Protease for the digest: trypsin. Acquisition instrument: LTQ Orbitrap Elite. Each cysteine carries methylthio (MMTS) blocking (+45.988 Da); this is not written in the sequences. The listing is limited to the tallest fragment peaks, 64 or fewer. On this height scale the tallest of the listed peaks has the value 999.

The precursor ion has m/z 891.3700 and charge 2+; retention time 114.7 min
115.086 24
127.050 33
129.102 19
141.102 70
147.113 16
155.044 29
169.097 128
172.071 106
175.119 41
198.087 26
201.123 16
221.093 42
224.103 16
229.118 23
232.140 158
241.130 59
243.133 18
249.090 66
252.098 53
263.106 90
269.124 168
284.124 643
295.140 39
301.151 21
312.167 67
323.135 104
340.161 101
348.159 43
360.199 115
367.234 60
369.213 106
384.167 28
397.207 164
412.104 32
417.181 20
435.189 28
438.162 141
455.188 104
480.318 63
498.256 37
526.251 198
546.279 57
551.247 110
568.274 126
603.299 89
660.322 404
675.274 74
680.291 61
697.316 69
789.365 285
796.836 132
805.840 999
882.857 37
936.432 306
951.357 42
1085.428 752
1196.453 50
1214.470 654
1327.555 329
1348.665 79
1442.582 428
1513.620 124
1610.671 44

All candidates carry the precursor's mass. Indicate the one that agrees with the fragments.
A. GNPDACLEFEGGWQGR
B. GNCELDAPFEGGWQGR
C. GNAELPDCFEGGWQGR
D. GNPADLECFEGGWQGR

D.

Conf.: almost certain
Fragment assignments: internal PA-CO (141.102), b2-NH3 (155.044), internal PA (169.097), b2 (172.071), y1 (175.119), internal DL-CO (201.123), internal DL (229.118), y2 (232.140), a3 (241.130), internal LE (243.133), b3-NH3 (252.098), b3 (269.124), internal PAD (284.124), a4 (312.167), b4-NH3 (323.135), b4 (340.161), y3 (360.199), internal PADL (397.207), b5-NH3 (438.162), b5 (455.188), internal PADLE (526.251), y4 (546.279), b6-NH3 (551.247), b6 (568.274), y5 (603.299), y6 (660.322), b7-NH3 (680.291), b7 (697.316), y7 (789.365), y14-H2O^2 (796.836), y14^2 (805.840), prec-NH3^2 (882.857), y8 (936.432), y9 (1085.428), y10-H2O (1196.453), y10 (1214.470), y11 (1327.555), y12 (1442.582), y13 (1513.620), y14 (1610.671)